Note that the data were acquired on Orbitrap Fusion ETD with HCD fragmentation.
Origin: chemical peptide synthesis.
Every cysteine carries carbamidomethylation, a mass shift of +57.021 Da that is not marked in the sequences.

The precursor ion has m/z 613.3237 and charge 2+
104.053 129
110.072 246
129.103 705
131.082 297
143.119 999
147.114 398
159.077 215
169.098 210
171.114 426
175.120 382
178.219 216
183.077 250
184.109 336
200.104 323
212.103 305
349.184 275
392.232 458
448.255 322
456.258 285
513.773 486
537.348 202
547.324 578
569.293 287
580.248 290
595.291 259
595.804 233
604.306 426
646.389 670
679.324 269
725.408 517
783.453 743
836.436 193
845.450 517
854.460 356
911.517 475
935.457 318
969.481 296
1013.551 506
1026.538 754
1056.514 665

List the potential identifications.
AQDGAHVVVSSR (prob. 0.99)

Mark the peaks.
imm H = 110.072, y1 = 175.120, b2-NH3 = 183.077, b2 = 200.104, y3 = 349.184, y7++ = 392.232, y4 = 448.255, y9++ = 456.258, y10++ = 513.773, y5 = 547.324, y11-NH3++ = 569.293, b6 = 580.248, y6 = 646.389, b7 = 679.324, y7 = 783.453, y9 = 911.517, y10 = 1026.538

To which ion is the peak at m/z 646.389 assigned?
m/z 646.389 is identified as y6, representing the last 6 residues (VVVSSR), charge 1+.

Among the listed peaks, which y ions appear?
y1, y3, y4, y5, y6, y7, y9 and y10.

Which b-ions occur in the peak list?
b2, b6 and b7.